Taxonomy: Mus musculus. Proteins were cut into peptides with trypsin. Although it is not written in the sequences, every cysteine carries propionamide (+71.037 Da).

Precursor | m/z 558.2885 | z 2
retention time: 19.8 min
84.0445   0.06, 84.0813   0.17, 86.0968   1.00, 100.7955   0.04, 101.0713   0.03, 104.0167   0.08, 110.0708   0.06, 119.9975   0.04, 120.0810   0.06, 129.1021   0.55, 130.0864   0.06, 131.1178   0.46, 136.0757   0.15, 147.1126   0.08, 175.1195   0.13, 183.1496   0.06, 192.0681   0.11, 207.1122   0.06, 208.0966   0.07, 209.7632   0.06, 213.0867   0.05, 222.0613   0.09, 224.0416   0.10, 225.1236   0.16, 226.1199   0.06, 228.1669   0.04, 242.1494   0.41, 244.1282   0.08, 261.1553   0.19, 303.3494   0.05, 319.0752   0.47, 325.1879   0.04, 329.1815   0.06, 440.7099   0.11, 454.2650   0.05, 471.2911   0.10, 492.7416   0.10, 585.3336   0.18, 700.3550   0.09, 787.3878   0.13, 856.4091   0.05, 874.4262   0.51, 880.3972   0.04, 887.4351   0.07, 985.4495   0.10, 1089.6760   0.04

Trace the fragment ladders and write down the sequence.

Neutral precursor mass: 1114.562 Da, from m/z 558.2885 at charge 2+.

y series, read from the C-terminus, starting from water plus a proton (19.018):
y1 147.1126: +128.0948 = K
y2 261.1553: +114.0427 = N
y4 471.2911: +210.1358 = a gap that could be L/I + P
y ion 585.3336: +114.0425 = possibly N, or G + G
y ion 700.3550: +115.0214 = D
y ion 787.3878: +87.0328 = S
y ion 874.4262: +87.0384 = S
The gap from the last y ion to the whole peptide (MH+) is 241.14, which corresponds to a gap that could be L/I + Q

b ladder (N-terminus first), start = proton (1.007):
b2 242.1494: +241.1421 = a gap that could be L/I + Q
b3 329.1815: +87.0321 = S

Partial sequence: {241.1421}SSD{114.0425}{210.1358}NK.

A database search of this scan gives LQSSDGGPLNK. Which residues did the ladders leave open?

LQ weighs 241.143, for the gap of 241.1421.
GG weighs 114.043, for the gap of 114.0425.
PL weighs 210.137, for the gap of 210.1358.
The whole peptide comes to 1114.562 Da, against 1114.562 measured.

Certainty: 0.99
Ion assignments:
  84.04 immonium Q-NH3
  84.08 immonium K-NH3
  86.10 immonium L/I
  101.07 immonium Q
  129.10 y1-H2O
  130.09 y1-NH3
  147.11 y1
  225.12 b2-NH3
  242.15 b2
  244.13 y2-NH3
  261.16 y2
  325.19 internal-PLN
  329.18 b3
  454.27 y4-NH3
  471.29 y4
  492.74 y10-H2O^2
  585.33 y6
  700.36 y7
  787.39 y8
  856.41 y9-H2O
  874.43 y9
  985.45 y10-NH3